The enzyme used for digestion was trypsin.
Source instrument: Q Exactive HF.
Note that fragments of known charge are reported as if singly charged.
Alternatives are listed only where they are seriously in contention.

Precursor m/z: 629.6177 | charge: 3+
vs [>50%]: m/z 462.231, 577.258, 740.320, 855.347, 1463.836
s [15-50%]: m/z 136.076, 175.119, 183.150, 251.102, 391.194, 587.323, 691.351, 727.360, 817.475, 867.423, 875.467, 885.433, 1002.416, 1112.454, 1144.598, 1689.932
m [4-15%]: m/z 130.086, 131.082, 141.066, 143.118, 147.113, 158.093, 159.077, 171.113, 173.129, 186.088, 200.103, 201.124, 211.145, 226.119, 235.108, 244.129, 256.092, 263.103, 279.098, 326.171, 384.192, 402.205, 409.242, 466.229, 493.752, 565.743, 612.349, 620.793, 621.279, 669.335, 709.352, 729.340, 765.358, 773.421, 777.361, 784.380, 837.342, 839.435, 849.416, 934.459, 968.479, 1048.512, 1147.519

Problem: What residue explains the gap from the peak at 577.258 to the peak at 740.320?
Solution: The interval measures 163.062 and matches tyrosine (Y), residue mass 163.063.

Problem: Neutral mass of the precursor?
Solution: Neutral mass = 3 × (m/z − 1.00728) = 1885.831 Da.

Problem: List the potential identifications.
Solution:
1. GTDKPLDGTFDYDASER, 0.99

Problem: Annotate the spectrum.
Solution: 855.347 y7; 577.258 y5; 462.231 y4; 740.320 y6; 136.076 imm Y; 175.119 y1; 1002.416 y8; 867.423 b9-H2O; 885.433 b9; 727.360 b7; 391.194 y3; 183.150 int. PL-CO; 251.102 int. DY-CO; 263.103 int. FD; 784.380 b8; 211.145 int. PL; 159.077 b2; 709.352 b7-H2O; 244.129 int. DK; 158.093 y1-NH3; 279.098 int. DY; 1147.519 b11; 837.342 y7-H2O; 326.171 int. PLD; 235.108 int. FD-CO; 256.092 b3-H2O; 131.082 a2; 384.192 b4-H2O; 141.066 b2-H2O